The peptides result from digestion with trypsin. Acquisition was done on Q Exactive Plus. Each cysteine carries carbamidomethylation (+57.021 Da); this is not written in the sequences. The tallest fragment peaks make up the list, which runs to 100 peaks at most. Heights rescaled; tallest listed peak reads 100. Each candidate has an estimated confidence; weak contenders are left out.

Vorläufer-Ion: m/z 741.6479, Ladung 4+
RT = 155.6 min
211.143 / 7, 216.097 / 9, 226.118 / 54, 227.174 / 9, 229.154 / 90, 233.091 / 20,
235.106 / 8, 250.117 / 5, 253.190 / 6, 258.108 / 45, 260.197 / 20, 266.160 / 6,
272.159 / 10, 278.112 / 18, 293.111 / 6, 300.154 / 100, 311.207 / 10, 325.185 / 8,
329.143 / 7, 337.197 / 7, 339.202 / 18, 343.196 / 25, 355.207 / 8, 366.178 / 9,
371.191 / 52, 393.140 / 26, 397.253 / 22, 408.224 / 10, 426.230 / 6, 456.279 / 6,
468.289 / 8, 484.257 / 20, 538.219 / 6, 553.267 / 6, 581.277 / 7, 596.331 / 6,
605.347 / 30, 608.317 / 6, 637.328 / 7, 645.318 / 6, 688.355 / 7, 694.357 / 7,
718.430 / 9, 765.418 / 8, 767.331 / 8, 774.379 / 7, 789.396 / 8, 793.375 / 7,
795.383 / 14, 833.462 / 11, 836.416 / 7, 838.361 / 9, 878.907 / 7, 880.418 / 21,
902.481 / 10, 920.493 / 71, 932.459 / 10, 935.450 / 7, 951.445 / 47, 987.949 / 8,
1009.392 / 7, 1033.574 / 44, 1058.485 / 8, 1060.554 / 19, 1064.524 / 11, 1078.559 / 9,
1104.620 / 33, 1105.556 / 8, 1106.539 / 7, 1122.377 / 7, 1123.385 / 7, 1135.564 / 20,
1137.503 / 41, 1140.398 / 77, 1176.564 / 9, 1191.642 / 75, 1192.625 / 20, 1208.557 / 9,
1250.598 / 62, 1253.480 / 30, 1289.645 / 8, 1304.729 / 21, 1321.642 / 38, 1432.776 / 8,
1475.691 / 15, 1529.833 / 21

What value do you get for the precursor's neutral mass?
Taking the proton mass 1.00728 off the m/z and then multiplying by 4 gives 2962.562 Da.

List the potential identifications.
IADALASAAGHLDDLPGALSALSDLHAHKL
Certainty: 0.99

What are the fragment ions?
226.118 -> internal PGA, 258.108 -> internal ADA, 260.197 -> y2, 272.159 -> a3, 300.154 -> b3, 337.197 -> internal AHK, 339.202 -> internal LPGA, 343.196 -> a4, 366.178 -> internal HLD, 371.191 -> b4, 397.253 -> y3, 408.224 -> y7-H2O++, 426.230 -> internal PGALS, 468.289 -> y4, 596.331 -> y11++, 605.347 -> y5, 718.430 -> y6, 765.418 -> y15++, 833.462 -> y7, 902.481 -> y8-H2O, 920.493 -> y8, 1033.574 -> y9, 1104.620 -> y10, 1191.642 -> y11, 1304.729 -> y12, 1321.642 -> b14, 1432.776 -> y14, 1529.833 -> y15